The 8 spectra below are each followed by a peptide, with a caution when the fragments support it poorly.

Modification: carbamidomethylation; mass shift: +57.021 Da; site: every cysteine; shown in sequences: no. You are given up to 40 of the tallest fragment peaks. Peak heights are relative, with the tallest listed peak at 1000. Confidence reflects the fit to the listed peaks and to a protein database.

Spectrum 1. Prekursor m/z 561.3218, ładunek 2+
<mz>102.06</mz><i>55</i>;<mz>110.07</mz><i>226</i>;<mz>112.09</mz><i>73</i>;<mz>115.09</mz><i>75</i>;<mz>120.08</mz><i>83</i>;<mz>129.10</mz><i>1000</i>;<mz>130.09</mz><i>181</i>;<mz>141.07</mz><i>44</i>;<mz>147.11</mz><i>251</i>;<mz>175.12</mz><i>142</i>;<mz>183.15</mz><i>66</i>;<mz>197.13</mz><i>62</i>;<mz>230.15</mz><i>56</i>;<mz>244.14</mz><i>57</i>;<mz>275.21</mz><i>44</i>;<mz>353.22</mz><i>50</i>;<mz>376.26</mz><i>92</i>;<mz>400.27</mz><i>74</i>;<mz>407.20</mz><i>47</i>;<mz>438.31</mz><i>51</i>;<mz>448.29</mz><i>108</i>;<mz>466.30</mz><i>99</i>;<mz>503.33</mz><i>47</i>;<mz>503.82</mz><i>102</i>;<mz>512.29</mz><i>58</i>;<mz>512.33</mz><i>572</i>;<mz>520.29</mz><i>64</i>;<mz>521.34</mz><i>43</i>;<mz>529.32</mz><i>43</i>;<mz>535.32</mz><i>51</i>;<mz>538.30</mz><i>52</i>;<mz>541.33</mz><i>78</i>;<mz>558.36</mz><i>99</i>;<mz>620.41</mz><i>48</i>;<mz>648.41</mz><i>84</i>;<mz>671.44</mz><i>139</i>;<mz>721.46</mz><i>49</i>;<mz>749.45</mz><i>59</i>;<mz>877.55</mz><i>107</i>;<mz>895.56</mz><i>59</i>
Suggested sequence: unassigned

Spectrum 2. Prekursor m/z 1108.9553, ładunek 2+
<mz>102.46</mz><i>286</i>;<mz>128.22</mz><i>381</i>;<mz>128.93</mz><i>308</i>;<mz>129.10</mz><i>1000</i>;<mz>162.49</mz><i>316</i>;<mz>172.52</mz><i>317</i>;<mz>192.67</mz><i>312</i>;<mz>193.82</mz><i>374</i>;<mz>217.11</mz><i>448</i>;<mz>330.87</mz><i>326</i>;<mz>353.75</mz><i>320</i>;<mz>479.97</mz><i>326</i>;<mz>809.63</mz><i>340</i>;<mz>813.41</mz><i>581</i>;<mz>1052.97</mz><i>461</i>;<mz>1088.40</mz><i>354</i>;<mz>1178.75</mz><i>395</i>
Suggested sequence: no peptide assigned

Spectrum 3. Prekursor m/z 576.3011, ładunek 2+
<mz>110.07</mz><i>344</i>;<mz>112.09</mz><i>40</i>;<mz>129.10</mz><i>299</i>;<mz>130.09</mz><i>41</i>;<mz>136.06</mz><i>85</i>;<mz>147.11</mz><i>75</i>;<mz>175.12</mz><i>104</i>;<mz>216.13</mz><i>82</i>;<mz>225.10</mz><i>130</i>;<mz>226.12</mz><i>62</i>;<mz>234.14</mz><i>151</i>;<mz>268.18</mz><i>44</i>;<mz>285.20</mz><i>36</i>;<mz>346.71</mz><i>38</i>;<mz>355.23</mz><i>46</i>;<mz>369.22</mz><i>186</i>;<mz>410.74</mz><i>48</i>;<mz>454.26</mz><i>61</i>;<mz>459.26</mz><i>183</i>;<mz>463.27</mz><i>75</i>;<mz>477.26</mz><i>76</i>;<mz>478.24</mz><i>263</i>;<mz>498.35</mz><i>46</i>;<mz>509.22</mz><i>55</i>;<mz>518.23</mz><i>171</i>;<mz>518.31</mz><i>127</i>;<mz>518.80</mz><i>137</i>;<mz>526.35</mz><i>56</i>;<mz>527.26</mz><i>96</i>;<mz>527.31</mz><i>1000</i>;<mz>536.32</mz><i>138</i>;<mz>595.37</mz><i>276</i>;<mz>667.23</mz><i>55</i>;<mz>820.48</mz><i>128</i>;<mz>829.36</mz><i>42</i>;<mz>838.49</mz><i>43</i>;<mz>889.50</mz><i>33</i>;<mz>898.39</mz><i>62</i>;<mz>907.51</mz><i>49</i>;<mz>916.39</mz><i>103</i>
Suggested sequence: KRQLS[+79.9663]PQSK (0.99)
Fragment assignments: {"527.31": "precursor-H3PO4^2", "129.10": "y1-H2O", "595.37": "b5-H3PO4", "459.26": "y4", "234.14": "y2", "820.48": "b7-H3PO4", "216.13": "y2-H2O", "147.11": "y1", "463.27": "y8-H3PO4^2", "226.12": "internal PQ", "454.26": "b8-H3PO4^2", "526.35": "b4", "907.51": "b8-H3PO4", "410.74": "b7-H3PO4^2", "498.35": "a4", "268.18": "b2-NH3", "130.09": "y1-NH3", "112.09": "immonium R-NH3", "346.71": "b6-H3PO4^2", "285.20": "b2"}

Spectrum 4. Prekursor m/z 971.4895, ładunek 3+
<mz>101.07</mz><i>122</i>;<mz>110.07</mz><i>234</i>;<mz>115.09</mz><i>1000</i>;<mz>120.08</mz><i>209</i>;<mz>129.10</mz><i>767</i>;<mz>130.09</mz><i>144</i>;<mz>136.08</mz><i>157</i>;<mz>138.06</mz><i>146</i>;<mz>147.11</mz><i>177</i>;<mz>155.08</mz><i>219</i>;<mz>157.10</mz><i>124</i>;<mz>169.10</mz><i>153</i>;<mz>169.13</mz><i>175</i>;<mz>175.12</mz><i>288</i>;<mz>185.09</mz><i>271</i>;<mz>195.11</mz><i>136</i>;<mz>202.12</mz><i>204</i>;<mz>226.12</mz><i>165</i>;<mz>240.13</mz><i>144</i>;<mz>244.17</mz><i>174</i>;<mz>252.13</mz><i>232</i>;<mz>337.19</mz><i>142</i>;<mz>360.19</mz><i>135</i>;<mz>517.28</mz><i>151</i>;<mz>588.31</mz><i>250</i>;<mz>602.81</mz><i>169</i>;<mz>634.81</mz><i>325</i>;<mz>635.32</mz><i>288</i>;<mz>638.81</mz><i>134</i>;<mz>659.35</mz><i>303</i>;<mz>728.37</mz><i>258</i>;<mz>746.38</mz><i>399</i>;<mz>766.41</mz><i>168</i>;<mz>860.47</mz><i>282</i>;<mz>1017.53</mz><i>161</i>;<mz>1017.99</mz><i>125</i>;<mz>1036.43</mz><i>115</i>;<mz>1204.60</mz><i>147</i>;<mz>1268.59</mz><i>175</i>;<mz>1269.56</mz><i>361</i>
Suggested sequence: not identified

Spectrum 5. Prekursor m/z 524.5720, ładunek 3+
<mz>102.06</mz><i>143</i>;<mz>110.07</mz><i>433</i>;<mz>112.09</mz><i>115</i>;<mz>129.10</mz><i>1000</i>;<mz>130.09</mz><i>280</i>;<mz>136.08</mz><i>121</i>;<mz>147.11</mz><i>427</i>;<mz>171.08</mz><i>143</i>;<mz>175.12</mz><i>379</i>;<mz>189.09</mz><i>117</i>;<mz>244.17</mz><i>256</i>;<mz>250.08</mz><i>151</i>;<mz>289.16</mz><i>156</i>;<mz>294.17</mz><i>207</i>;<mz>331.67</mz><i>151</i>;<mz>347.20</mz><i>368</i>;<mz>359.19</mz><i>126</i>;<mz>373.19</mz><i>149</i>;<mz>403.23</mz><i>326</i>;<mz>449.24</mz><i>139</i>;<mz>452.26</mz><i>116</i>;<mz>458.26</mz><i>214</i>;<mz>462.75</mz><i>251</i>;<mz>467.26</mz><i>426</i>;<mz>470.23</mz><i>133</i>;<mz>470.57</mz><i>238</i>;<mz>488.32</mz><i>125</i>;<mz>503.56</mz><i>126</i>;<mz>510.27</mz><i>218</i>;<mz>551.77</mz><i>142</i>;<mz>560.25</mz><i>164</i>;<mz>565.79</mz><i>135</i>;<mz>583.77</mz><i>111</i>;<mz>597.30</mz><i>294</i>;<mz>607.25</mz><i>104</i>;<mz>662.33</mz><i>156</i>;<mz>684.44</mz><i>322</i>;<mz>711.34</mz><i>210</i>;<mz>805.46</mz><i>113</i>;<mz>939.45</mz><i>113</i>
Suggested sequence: RHLS[+79.9663]EGTNSYATR (0.95)
Fragment assignments: {"110.07": "immonium H", "175.12": "y1", "347.20": "y3", "597.30": "y5", "510.27": "y4", "711.34": "y6", "294.17": "b2", "662.33": "b6-H3PO4", "331.67": "b6-H3PO4^2", "102.06": "immonium E", "136.08": "immonium Y", "112.09": "immonium R-NH3"}

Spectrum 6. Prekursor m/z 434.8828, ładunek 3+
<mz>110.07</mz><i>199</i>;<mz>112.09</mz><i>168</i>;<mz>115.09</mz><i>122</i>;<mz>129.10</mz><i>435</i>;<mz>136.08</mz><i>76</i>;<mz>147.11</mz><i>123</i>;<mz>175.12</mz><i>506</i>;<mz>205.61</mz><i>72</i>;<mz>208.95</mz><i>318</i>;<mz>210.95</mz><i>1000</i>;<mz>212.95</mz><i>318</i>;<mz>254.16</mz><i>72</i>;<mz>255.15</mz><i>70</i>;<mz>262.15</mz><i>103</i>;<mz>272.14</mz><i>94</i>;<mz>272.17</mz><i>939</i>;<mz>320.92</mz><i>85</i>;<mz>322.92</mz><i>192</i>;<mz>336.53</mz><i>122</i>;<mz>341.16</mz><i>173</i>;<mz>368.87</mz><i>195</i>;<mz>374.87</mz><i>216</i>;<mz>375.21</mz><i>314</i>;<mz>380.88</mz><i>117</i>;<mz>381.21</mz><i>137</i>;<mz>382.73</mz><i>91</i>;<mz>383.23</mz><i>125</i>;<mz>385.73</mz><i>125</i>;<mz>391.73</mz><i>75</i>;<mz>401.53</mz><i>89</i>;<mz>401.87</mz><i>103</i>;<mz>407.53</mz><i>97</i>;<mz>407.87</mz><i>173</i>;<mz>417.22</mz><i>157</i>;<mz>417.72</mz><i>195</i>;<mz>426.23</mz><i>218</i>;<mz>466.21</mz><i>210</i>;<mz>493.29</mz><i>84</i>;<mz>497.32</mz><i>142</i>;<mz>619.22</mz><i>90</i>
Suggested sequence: no confident match

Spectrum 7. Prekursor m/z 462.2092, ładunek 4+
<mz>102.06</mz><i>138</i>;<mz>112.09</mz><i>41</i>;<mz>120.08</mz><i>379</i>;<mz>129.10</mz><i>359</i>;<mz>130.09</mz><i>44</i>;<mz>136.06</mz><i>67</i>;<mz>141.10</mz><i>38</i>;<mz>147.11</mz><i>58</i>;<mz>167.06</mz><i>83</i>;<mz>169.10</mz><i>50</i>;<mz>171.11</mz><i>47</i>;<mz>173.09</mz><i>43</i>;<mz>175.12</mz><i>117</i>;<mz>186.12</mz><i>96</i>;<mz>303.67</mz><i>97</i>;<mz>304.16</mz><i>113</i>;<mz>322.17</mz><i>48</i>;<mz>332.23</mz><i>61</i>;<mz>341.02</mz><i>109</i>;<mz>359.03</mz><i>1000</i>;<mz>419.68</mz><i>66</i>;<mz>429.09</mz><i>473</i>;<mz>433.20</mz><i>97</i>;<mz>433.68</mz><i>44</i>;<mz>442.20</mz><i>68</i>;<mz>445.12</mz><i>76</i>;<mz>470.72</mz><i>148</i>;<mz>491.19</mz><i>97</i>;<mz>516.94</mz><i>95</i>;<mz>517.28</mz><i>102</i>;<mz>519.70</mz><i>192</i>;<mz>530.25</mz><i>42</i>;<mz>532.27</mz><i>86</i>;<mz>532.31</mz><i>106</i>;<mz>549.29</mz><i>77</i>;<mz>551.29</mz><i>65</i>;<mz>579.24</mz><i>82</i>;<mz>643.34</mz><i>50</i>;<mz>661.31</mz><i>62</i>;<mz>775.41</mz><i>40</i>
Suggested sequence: unassigned

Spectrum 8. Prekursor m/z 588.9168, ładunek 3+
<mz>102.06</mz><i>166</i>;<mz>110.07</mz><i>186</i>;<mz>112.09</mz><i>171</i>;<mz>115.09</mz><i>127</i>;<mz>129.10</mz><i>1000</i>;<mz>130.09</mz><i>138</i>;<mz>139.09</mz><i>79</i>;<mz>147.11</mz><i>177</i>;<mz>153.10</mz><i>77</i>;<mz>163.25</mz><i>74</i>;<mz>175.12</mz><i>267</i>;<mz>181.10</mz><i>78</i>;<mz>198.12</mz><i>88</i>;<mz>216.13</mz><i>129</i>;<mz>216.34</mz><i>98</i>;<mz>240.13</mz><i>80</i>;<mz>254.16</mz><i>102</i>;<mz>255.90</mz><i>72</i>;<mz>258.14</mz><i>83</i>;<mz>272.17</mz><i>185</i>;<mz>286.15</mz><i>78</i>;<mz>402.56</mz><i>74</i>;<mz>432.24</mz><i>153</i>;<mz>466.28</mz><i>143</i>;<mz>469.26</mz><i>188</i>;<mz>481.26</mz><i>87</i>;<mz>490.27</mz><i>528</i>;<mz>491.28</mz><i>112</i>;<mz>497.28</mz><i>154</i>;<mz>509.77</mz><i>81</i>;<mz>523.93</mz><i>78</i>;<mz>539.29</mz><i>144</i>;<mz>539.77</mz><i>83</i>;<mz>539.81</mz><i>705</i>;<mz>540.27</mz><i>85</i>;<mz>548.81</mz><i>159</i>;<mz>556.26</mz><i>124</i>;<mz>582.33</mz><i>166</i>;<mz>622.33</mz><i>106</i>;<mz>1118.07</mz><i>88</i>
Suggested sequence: unknown

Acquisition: The sample material stems from Homo sapiens. Source instrument: Q Exactive HF.